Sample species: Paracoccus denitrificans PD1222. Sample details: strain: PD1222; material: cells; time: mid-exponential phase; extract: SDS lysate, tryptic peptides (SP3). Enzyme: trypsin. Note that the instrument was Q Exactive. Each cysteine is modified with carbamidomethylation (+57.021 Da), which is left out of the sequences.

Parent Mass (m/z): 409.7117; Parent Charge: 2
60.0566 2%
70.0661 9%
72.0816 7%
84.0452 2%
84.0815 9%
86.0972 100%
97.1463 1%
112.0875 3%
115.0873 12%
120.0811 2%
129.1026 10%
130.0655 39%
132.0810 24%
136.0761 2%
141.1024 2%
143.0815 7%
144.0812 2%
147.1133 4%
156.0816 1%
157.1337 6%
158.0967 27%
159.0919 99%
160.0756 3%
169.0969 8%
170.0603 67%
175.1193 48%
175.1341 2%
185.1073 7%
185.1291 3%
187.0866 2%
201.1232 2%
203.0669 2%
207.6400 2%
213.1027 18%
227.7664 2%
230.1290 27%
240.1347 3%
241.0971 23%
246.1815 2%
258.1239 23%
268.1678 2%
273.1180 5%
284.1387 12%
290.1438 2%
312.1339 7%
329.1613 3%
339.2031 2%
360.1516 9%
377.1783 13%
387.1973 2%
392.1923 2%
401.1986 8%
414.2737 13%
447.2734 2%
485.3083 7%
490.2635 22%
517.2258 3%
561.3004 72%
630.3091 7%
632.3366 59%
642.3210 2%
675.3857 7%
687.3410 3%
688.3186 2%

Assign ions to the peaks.
175.1193 [y1 +R]; 290.1438 [y2 +D]; 377.1783 [y3 +S]; 490.2635 [y4 +L]; 561.3004 [y5 +A]; 632.3366 [y6 +A]; 258.1239 [b2 +WA]; 329.1613 [b3 +A]; 273.1180 [y2-NH3]; 360.1516 [y3-NH3]; 230.1290 [a2]; 401.1986 [precursor-NH3^2+]; 115.0873 [AA-CO internal]; 143.0815 [AA internal]; 157.1337 [AL-CO internal]; 185.1291 [AL internal]; 201.1232 [LS internal]; 203.0669 [SD internal]; 86.0972 [Imm-L/I]; 112.0875 [Imm-R-NH3]; 159.0919 [Imm-W]

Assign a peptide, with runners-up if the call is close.
WAALSDR
P(correct): 99%
Could also be: none
Probable second peptide in the scan: KDSGELIAPAVK (3+, m/z 409.90): 147.1133 [y1]; 246.1815 [y2]; 414.2737 [y4]; 485.3083 [y5]; 517.2258 [b5]; 630.3091 [b6]